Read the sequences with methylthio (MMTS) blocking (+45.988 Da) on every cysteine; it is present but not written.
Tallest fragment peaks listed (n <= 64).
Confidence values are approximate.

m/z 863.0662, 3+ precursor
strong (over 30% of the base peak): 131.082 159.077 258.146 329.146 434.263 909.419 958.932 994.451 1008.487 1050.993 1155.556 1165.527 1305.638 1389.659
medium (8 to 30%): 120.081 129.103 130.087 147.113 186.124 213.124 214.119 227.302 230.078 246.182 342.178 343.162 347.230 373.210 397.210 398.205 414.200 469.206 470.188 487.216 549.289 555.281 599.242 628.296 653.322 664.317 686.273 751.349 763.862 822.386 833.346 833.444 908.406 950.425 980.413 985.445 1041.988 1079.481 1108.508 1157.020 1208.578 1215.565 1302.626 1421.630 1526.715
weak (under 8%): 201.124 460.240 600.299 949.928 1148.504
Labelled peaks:
909.419 y(9)
159.077 b(2)
994.451 y(19)^2
131.082 a(2)
329.146 VND internal
1165.527 y(22)^2
958.932 y(18)^2
1008.487 y(10)
1155.556 y(11)
258.146 b(3)
434.263 y(4)
1050.993 y(20)^2
1389.659 y(13)
822.386 y(8)
214.119 VN internal
751.349 y(7)
230.078 ND internal
487.216 b(5)
1108.508 y(21)^2
1302.626 y(12)
653.322 b(7)-18
147.113 y(1)
549.289 y(5)
343.162 NDI internal
908.406 y(17)^2
120.081 F immonium
1157.020 y(22)-17^2
985.445 y(19)-18^2
246.182 y(2)
129.103 y(1)-18
470.188 b(5)-17
763.862 y(14)^2
186.124 VN-28 internal
950.425 y(18)-17^2
130.087 y(1)-17
347.230 y(3)
469.206 b(5)-18
664.317 y(6)
1526.715 y(14)
373.210 IATS internal
1041.988 y(20)-18^2
414.200 NDIA internal
600.299 b(6)
201.124 TV internal
949.928 y(18)-18^2
Peptide: SAVNDIATSSDHSFFVSASDDSTVK
Probability correct: 99%
Modifications: none
Formula: C109H167N29O44
Error: +1.8 ppm
Matched intensity: 83%
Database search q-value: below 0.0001
Measured neutral mass: 2586.177 Da
Residues whose order the peaks leave open: S1-A2, S9-D11

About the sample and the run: The sample is from Arabidopsis thaliana. Recorded for this sample: strain: Col-0; material: seedlings, 7-day-old; extract: streptavidin pull-down of biotinylated proteins, on-bead trypsin digest. The peptides result from digestion with trypsin. The instrument in this experiment was Orbitrap Exploris 480; ions were fragmented by HCD.